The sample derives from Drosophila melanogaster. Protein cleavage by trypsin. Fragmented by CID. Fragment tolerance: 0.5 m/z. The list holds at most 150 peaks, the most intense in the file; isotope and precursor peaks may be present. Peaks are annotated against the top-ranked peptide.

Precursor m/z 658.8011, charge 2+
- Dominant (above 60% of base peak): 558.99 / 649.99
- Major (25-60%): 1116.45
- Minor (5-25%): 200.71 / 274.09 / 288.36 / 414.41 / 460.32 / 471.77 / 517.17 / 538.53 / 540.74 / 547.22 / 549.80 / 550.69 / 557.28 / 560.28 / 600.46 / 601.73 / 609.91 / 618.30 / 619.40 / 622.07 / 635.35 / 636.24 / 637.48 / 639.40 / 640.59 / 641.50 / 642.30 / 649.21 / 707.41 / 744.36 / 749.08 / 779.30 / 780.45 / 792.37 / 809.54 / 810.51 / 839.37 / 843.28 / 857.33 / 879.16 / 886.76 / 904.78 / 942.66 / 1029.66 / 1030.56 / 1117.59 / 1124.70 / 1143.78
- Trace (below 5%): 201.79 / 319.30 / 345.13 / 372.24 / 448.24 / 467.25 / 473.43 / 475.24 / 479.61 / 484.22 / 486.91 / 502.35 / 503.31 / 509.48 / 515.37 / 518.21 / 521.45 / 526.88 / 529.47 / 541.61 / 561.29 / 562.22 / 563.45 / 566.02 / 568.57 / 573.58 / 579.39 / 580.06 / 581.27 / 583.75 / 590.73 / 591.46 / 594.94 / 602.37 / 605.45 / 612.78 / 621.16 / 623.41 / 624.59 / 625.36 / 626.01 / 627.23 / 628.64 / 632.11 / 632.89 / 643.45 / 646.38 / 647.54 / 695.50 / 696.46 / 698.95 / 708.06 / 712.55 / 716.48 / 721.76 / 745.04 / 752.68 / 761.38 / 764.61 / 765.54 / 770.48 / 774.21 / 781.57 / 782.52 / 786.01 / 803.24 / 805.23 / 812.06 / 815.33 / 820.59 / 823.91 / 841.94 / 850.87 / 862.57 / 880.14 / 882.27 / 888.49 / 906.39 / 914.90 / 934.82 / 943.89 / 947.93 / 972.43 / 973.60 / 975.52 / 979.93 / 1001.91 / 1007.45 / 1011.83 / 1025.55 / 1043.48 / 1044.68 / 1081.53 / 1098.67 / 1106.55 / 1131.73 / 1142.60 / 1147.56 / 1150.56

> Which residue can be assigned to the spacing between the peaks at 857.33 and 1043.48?
The gap is 186.15, which matches tryptophan (W), residue mass 186.08.

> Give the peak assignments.
274.09 → y2
460.32 → y3
517.17 → y4
518.21 → y4 13C
549.80 → y9-H2O++
558.99 → y9++
649.99 → prec-H2O++
779.30 → y6
780.45 → y6 13C
839.37 → b8-H2O
857.33 → b8
942.66 → y7
1029.66 → y8
1030.56 → y8 13C
1043.48 → b9
1044.68 → b9 13C
1116.45 → y9
1117.59 → y9 13C

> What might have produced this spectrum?
SLSSYDM[Oxidation]GWVR (confidence 0.99)

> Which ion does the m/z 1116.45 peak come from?
m/z 1116.45, ion y9, the last 9 residues (SSYDMGWVR), charge 1+.